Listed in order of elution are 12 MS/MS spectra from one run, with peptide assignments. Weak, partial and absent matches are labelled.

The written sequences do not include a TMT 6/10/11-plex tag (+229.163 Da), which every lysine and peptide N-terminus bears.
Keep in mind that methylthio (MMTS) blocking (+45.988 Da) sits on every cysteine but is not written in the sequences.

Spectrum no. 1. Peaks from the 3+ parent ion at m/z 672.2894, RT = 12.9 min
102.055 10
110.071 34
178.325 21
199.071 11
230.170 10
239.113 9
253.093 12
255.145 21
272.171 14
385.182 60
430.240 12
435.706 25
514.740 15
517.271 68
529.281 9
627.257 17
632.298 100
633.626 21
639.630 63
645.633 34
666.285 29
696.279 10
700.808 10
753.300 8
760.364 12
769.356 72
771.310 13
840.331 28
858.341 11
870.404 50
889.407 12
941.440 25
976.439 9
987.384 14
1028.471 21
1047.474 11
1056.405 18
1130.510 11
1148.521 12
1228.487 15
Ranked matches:
  S(+79.97)TESGSESATHDSSAPR, 90%
  ST(+79.97)ESGSESATHDSSAPR, 5%
The doubt is over which residue is modified.
Modified residues: phosphorylation on S1; Intensity explained: 90%; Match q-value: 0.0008; Termini: one end was not made by the enzyme
Peaks accounted for (top candidate): 272.17 -> y(2) | 430.24 -> y(4) | 517.27 -> y(5) | 632.30 -> y(6) | 769.36 -> y(7) | 385.18 -> y(7)^2 | 870.40 -> y(8) | 435.71 -> y(8)^2 | 941.44 -> y(9) | 1028.47 -> y(10) | 514.74 -> y(10)^2 | 627.26 -> b(3) | 771.31 -> b(5) | 858.34 -> b(6) | 987.38 -> b(7) | 255.15 -> y(2)-NH3 | 529.28 -> b(3)-H3PO4 | 696.28 -> b(4)-H2O | 753.30 -> b(5)-H2O | 760.36 -> b(6)-H3PO4 | 840.33 -> b(6)-H2O | 889.41 -> b(7)-H3PO4 | 976.44 -> b(8)-H3PO4 | 1056.41 -> b(8)-H2O | 1047.47 -> b(9)-H3PO4 | 1148.52 -> b(10)-H3PO4 | 1228.49 -> b(10)-H2O | 700.81 -> b(12)-H3PO4^2 | 639.63 -> precursor-H3PO4^3 | 666.29 -> precursor-H2O^3 | 239.11 -> internal TH | 253.09 -> internal HD | 102.06 -> Imm-E | 110.07 -> Imm-H | 230.17 -> whole tag

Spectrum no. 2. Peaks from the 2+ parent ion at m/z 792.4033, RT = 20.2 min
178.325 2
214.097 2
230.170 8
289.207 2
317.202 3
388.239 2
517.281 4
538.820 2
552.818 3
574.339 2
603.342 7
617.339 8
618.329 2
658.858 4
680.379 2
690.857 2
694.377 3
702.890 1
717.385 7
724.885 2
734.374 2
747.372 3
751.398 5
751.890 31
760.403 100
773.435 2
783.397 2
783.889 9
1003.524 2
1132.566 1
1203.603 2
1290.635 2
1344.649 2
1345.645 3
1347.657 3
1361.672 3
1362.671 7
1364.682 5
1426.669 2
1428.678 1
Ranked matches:
  SAETEKEM(+15.99)AN, 90%
Modified residues: oxidation on M8; Intensity explained: 61%; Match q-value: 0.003; Termini: one end was not made by the enzyme
Peaks accounted for: 317.20 -> b(1) | 388.24 -> b(2) | 517.28 -> b(3) | 618.33 -> b(4) | 747.37 -> b(5) | 552.82 -> b(6)^2 | 617.34 -> b(7)^2 | 690.86 -> b(8)^2 | 773.44 -> y(5)-CH4SO | 1003.52 -> y(7)-CH4SO | 1132.57 -> y(8)-CH4SO | 1203.60 -> y(9)-CH4SO | 289.21 -> a(1) | 760.40 -> precursor-CH4SO^2 | 783.40 -> precursor-H2O^2 | 783.89 -> precursor-NH3^2 | 230.17 -> whole tag

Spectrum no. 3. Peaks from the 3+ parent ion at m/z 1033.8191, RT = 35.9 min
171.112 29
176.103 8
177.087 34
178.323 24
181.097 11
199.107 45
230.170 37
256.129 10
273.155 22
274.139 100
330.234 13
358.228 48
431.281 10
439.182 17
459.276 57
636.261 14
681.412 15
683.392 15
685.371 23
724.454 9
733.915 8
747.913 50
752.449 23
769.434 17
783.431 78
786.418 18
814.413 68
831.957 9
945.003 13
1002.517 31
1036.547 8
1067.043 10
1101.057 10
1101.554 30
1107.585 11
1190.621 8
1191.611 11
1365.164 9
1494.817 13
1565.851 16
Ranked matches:
  QTPEEPPKEAPPEDQS(+79.97)PTAEEPTG, 95%
Modified residues: phosphorylation on S16; Intensity explained: 81%; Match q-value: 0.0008; Termini: one end was not made by the enzyme
Peaks accounted for: 177.09 -> y(2) | 274.14 -> y(3) | 358.23 -> b(1) | 459.28 -> b(2) | 685.37 -> b(4) | 814.41 -> b(5) | 683.39 -> b(8)^2 | 1494.82 -> b(9) | 747.91 -> b(9)^2 | 1565.85 -> b(10) | 783.43 -> b(10)^2 | 831.96 -> b(11)^2 | 945.00 -> b(13)^2 | 1002.52 -> b(14)^2 | 256.13 -> y(3)-H2O | 1101.06 -> b(16)-H3PO4^2 | 330.23 -> a(1) | 431.28 -> a(2) | 786.42 -> a(5) | 171.11 -> internal TP-CO | 181.10 -> internal TP-H2O | 199.11 -> internal TP | 439.18 -> internal PPED | 681.41 -> internal EPPK | 752.45 -> internal PPKEA | 230.17 -> whole tag

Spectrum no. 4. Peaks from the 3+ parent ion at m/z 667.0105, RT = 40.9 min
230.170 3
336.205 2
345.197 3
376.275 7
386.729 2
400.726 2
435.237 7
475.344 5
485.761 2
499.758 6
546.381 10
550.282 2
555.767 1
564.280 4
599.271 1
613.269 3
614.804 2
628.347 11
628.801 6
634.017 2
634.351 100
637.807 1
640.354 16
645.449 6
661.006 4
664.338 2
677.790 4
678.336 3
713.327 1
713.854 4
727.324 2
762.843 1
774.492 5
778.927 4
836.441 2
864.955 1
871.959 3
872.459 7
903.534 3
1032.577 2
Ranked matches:
  DLGRES(+79.97)EEEVAVK, 99%
Modified residues: phosphorylation on S6; Intensity explained: 78%; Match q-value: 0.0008; Termini: one end was not made by the enzyme
Peaks accounted for: 376.28 -> y(1) | 475.34 -> y(2) | 546.38 -> y(3) | 645.45 -> y(4) | 774.49 -> y(5) | 903.53 -> y(6) | 1032.58 -> y(7) | 345.20 -> b(1) | 336.21 -> b(4)^2 | 400.73 -> b(5)^2 | 613.27 -> b(8)^2 | 677.79 -> b(9)^2 | 727.32 -> b(10)^2 | 762.84 -> b(11)^2 | 778.93 -> y(12)-H3PO4^2 | 435.24 -> b(6)-H3PO4^2 | 499.76 -> b(7)-H3PO4^2 | 564.28 -> b(8)-H3PO4^2 | 628.80 -> b(9)-H3PO4^2 | 678.34 -> b(10)-H3PO4^2 | 713.85 -> b(11)-H3PO4^2 | 634.35 -> precursor-H3PO4^3 | 661.01 -> precursor-H2O^3 | 230.17 -> whole tag

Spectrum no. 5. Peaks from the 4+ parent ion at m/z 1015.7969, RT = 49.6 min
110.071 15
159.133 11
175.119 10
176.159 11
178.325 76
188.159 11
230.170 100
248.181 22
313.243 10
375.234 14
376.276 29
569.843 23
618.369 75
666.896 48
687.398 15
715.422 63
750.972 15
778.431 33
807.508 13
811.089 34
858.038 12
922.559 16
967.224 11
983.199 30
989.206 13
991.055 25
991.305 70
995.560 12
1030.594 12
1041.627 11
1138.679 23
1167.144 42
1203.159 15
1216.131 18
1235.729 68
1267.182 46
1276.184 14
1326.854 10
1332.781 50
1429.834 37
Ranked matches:
  T(+79.97)KSKGSLEITESQ(+0.98)SADAEPPPPPKPDLSR, 85%
Modified residues: phosphorylation on T1 and deamidation on Q13; Intensity explained: 69%
Peaks accounted for: 175.12 -> y(1) | 375.23 -> y(3) | 1041.63 -> y(7) | 1138.68 -> y(8) | 569.84 -> y(8)^2 | 1235.73 -> y(9) | 618.37 -> y(9)^2 | 1332.78 -> y(10) | 666.90 -> y(10)^2 | 1429.83 -> y(11) | 715.42 -> y(11)^2 | 1216.13 -> b(16)^2 | 811.09 -> b(16)^3 | 750.97 -> b(8)-H3PO4^2 | 807.51 -> b(9)-H3PO4^2 | 858.04 -> b(10)-H3PO4^2 | 922.56 -> b(11)-H3PO4^2 | 1030.59 -> b(13)-H3PO4^2 | 1167.14 -> b(16)-H3PO4^2 | 1267.18 -> b(18)-H3PO4^2 | 991.31 -> precursor-H3PO4^4 | 230.17 -> whole tag

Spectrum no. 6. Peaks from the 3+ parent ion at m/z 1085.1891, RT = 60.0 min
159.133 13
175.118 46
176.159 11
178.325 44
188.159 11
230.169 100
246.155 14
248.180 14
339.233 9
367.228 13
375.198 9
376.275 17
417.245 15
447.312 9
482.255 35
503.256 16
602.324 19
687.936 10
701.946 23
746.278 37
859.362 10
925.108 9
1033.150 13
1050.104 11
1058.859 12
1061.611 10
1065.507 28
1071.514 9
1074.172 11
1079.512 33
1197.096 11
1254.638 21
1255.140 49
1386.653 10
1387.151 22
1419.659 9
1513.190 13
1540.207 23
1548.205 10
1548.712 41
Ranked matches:
  HDCDLLREQYEEEQESKAELQ(+0.98)R, 90%
Modified residues: deamidation on Q21; Intensity explained: 58%; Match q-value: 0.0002
Peaks accounted for: 175.12 -> y(1) | 417.25 -> y(3) | 1061.61 -> y(7) | 1254.64 -> y(18)^2 | 1386.65 -> y(20)^2 | 367.23 -> b(1) | 482.26 -> b(2) | 746.28 -> b(4) | 859.36 -> b(5) | 1548.71 -> b(10) | 1540.21 -> b(21)^2 | 339.23 -> a(1) | 1079.51 -> precursor-NH3^3 | 230.17 -> whole tag | 1255.14 -> y(18)^2 isotope | 1387.15 -> y(20)^2 isotope

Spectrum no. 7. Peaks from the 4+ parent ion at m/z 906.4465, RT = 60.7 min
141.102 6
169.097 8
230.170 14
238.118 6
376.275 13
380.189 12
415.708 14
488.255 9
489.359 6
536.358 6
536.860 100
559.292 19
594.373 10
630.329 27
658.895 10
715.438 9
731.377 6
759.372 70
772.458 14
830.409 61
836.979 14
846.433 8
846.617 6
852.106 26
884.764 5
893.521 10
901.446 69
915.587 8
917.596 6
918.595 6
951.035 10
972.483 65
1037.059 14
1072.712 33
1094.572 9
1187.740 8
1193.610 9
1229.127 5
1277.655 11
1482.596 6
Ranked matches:
  EEAAEAAAPAS(+79.97)QN(+0.98)GDDLENLEDPEKLK, 80%
  EEAAEAAAPAS(+79.97)QNGDDLENLEDPEKLK at M+1, 5%
A deamidated peptide is hard to tell from a heavier isotope of the unmodified one.
Peaks accounted for (top candidate): 376.28 -> y(1) | 489.36 -> y(2) | 846.62 -> y(3) | 1072.71 -> y(5) | 536.86 -> y(5)^2 | 1187.74 -> y(6) | 594.37 -> y(6)^2 | 658.90 -> y(7)^2 | 715.44 -> y(8)^2 | 772.46 -> y(9)^2 | 836.98 -> y(10)^2 | 893.52 -> y(11)^2 | 951.04 -> y(12)^2 | 1037.06 -> y(14)^2 | 1094.57 -> y(15)^2 | 488.26 -> b(2) | 559.29 -> b(3) | 630.33 -> b(4) | 759.37 -> b(5) | 830.41 -> b(6) | 901.45 -> b(7) | 972.48 -> b(8) | 731.38 -> a(5) | 141.10 -> internal AP-CO | 169.10 -> internal AP | 230.17 -> whole tag

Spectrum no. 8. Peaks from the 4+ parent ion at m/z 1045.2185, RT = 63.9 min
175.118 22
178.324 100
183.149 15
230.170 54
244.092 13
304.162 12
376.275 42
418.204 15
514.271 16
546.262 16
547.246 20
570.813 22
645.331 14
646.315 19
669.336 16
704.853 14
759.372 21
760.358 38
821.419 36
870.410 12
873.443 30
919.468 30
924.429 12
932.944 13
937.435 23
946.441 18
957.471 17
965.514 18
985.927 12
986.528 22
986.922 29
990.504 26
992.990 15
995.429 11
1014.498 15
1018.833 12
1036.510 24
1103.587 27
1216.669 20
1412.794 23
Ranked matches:
  TES(+79.97)GPRTSLVASQDCTPLGSNM(+15.99)SDQEQLLNVENQ(+0.98)R at M+1, 85%
Modified residues: phosphorylation on S3, oxidation on M22 and deamidation on Q34; Intensity explained: 36%
Peaks accounted for: 175.12 -> y(1) | 304.16 -> y(2) | 418.20 -> y(3) | 547.25 -> y(4) | 646.32 -> y(5) | 760.36 -> y(6) | 873.44 -> y(7) | 986.53 -> y(8) | 937.44 -> b(6) | 669.34 -> b(10)^2 | 704.85 -> b(11)^2 | 514.27 -> b(8)-H3PO4^2 | 570.81 -> b(9)-H3PO4^2 | 985.93 -> b(16)-H2O^2 | 230.17 -> whole tag

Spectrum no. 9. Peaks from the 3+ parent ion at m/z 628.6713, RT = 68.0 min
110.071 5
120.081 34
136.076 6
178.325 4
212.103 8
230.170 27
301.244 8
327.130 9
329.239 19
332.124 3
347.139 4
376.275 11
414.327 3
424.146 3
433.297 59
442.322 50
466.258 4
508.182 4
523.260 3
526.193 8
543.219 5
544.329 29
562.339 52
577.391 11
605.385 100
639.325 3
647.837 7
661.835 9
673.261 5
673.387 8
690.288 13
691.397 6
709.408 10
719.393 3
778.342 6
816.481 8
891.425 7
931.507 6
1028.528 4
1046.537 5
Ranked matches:
  VLYPNDN(-17.03)FFEGK, 75%
Peaks accounted for: 376.28 -> y(1) | 433.30 -> y(2) | 562.34 -> y(3) | 709.41 -> y(4) | 329.24 -> b(1) | 442.32 -> b(2) | 605.39 -> b(3) | 816.48 -> b(5) | 931.51 -> b(6) | 1028.53 -> b(7) | 544.33 -> y(3)-H2O | 691.40 -> y(4)-H2O | 301.24 -> a(1) | 414.33 -> a(2) | 577.39 -> a(3) | 212.10 -> internal PN | 327.13 -> internal PND | 424.15 -> internal PNDN(-17.03) | 120.08 -> Imm-F | 136.08 -> Imm-Y | 230.17 -> whole tag

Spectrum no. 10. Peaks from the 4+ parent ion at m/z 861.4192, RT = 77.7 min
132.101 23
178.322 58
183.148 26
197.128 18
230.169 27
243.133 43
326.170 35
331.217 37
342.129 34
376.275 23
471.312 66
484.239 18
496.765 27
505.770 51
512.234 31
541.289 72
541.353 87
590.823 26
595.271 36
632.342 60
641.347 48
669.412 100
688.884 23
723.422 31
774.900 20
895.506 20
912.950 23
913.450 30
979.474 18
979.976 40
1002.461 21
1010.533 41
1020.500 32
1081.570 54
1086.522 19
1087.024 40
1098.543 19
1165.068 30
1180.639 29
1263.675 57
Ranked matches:
  TPIPW(+31.99)LSSGEHVDYNVDVGIPLDGETEEL, 35%
Peaks accounted for: 132.10 -> y(1) | 1002.46 -> y(9) | 331.22 -> b(1) | 541.35 -> b(3) | 979.47 -> b(15)^2 | 1086.52 -> b(17)^2 | 243.13 -> y(2)-H2O | 913.45 -> b(14)-H2O^2 | 1020.50 -> b(16)-NH3^2 | 326.17 -> internal PLD | 512.23 -> internal PLDGE | 230.17 -> whole tag | 979.98 -> b(15)^2 isotope | 1087.02 -> b(17)^2 isotope

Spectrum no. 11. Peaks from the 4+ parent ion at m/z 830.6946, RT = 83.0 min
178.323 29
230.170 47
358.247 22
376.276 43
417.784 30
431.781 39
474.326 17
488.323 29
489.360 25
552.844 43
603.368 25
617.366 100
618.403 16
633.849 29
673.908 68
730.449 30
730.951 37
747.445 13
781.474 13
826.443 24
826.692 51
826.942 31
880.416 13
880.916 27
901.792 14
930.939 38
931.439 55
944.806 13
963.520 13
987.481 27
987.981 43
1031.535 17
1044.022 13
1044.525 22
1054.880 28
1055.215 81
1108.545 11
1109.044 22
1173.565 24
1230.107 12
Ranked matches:
  KQFLEELLTTQCDRFSQ(+0.98)EEIK, 95%
Modified residues: deamidation on Q17; Intensity explained: 75%; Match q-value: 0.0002
Peaks accounted for: 376.28 -> y(1) | 489.36 -> y(2) | 618.40 -> y(3) | 747.45 -> y(4) | 963.52 -> y(6) | 633.85 -> y(8)^2 | 880.42 -> y(12)^2 | 930.94 -> y(13)^2 | 987.48 -> y(14)^2 | 1044.02 -> y(15)^2 | 1108.55 -> y(16)^2 | 358.25 -> b(2)^2 | 431.78 -> b(3)^2 | 488.32 -> b(4)^2 | 552.84 -> b(5)^2 | 617.37 -> b(6)^2 | 673.91 -> b(7)^2 | 730.45 -> b(8)^2 | 826.44 -> precursor-NH3^4 | 230.17 -> whole tag | 730.95 -> b(8)^2 isotope | 826.69 -> precursor-NH3^4 isotope | 826.94 -> precursor-NH3^4 2nd isotope | 880.92 -> y(12)^2 isotope | 931.44 -> y(13)^2 isotope | 987.98 -> y(14)^2 isotope | 1044.53 -> y(15)^2 isotope | 1109.04 -> y(16)^2 isotope

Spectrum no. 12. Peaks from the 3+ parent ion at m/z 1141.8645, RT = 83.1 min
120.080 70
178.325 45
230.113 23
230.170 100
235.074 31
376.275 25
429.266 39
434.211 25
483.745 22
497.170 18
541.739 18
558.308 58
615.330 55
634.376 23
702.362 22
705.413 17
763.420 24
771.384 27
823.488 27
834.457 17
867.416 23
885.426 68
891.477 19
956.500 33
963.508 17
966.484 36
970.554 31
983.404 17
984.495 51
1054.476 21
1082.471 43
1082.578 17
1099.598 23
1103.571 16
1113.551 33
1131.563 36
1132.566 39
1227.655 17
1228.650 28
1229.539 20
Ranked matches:
  AGAEGSS(+79.97)NVFSM(+15.99)FDQTQIQEFKEAFT, 85%
Modified residues: phosphorylation on S7 and oxidation on M12; Intensity explained: 66%; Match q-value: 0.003; Termini: one end was not made by the enzyme
Peaks accounted for: 1228.65 -> y(8) | 429.27 -> b(3) | 558.31 -> b(4) | 615.33 -> b(5) | 702.36 -> b(6) | 983.40 -> b(8) | 1082.47 -> b(9) | 1229.54 -> b(10) | 1082.58 -> y(7)-H2O | 771.38 -> b(7)-H3PO4 | 885.43 -> b(8)-H3PO4 | 984.50 -> b(9)-H3PO4 | 1131.56 -> b(10)-H3PO4 | 1054.48 -> a(9) | 230.11 -> internal QT | 235.07 -> internal SM(+15.99) | 497.17 -> internal SM(+15.99)FD | 634.38 -> internal EFK | 705.41 -> internal FKEA | 763.42 -> internal EFKE | 120.08 -> Imm-F | 230.17 -> whole tag | 1132.57 -> b(10)-H3PO4 isotope

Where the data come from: Organism: Mus musculus. Recorded for this sample: strain: C57BL/6J; material: quadriceps muscle; extract: TiO2 phosphopeptide enrichment (acetyl-lysine flow-through); sex: female; mixed groups: young, aged, aged + Corylin, pooled reference. The digesting enzyme was trypsin. The measurements were made on Orbitrap Fusion Lumos.